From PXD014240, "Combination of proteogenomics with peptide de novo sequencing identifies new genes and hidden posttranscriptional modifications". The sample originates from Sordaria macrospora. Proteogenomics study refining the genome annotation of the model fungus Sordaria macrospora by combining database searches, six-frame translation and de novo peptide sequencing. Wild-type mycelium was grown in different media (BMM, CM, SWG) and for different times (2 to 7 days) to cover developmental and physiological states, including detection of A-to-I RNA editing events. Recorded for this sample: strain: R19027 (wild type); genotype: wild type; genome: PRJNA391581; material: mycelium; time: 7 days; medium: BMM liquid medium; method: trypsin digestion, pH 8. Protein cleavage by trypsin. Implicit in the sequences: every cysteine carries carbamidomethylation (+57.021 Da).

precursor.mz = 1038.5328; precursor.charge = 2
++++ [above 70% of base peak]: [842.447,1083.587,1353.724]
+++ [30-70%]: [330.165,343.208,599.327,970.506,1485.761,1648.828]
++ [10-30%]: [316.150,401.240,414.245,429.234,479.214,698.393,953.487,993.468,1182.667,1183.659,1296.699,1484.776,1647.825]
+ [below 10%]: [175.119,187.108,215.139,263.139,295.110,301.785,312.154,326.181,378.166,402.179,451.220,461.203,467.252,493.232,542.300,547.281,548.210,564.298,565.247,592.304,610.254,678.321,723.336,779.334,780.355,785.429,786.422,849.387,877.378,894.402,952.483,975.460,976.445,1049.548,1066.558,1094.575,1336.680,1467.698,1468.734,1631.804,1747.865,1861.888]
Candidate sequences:
* ITDVYMGNVLQGSVGQAPAR, almost certain
PTMs: none | Error: +2.0 ppm | Explained intensity: 84% | Backbone bonds with an ion: 17 of 19 | Measured neutral mass: 2075.051 Da
Peak labels:
1083.59	y11
1353.72	y14
842.45	y9
970.51	y10
1648.83	y16 iso1
343.21	y3
599.33	y6
330.17	b3
1647.83	y16
414.25	y4
1484.78	y15
1296.70	y13
1182.67	y12
401.24	a4
993.47	b9
698.39	y7
429.23	b4
316.15	internal-TDV
953.49	y10-NH3
479.21	internal-TDVY
312.15	b3-H2O
785.43	y8
894.40	b8
592.30	b5
175.12	y1
378.17	internal-DVY
877.38	b8-NH3
215.14	b2
564.30	a5
1066.56	y11-NH3
542.30	y5
976.45	b9-NH3
187.11	internal-SV
326.18	y3-NH3
723.34	b6
263.14	internal-VY
975.46	b9-H2O
295.11	internal-YM
780.36	b7
402.18	internal-MGNV